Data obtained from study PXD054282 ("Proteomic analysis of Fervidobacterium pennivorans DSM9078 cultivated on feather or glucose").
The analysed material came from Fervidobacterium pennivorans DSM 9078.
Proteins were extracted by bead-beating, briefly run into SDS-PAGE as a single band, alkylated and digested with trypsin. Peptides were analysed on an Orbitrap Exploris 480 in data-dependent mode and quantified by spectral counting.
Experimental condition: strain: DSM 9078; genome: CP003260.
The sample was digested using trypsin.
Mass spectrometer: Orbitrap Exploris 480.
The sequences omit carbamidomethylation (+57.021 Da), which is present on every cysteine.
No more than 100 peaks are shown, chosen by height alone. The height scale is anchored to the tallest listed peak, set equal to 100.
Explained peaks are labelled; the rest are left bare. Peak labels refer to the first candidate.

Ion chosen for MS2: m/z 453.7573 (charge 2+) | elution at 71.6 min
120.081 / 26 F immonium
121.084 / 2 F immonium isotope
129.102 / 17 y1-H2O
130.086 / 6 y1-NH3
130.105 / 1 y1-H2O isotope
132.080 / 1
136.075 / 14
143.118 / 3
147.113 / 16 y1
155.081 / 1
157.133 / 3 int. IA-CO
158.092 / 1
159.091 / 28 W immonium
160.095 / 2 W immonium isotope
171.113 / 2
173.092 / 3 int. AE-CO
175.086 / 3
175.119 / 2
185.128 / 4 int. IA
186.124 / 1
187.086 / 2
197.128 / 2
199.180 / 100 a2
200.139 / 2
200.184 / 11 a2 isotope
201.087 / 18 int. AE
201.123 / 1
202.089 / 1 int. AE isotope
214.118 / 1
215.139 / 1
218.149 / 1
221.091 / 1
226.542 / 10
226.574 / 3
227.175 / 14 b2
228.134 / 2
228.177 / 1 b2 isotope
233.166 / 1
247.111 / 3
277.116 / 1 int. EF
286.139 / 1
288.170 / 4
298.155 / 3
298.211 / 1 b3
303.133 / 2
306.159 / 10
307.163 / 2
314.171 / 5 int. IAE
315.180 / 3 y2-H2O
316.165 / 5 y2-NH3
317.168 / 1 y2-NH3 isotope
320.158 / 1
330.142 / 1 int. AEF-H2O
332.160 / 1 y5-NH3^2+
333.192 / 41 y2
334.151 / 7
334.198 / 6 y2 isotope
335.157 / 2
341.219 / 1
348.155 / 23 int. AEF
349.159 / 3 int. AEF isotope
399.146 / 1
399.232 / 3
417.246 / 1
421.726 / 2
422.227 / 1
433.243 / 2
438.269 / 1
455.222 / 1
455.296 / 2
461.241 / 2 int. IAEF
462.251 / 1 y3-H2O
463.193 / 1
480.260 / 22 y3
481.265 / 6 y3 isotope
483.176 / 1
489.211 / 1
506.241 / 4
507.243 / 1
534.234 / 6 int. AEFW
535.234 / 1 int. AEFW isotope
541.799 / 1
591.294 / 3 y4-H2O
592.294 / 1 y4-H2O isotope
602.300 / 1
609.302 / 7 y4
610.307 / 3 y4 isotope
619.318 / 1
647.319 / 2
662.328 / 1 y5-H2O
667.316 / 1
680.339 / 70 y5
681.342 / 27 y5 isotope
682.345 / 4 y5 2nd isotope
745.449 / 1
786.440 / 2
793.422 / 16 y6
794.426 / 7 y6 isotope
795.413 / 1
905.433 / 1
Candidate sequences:
  LIAEFWK, secure
Molecular formula: C46H67N9O10 | Intensity explained: 81% | Backbone bonds with an ion: 6 of 6 | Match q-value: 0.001 | Species: Fervidobacterium pennivorans | Residues the ladder does not order: none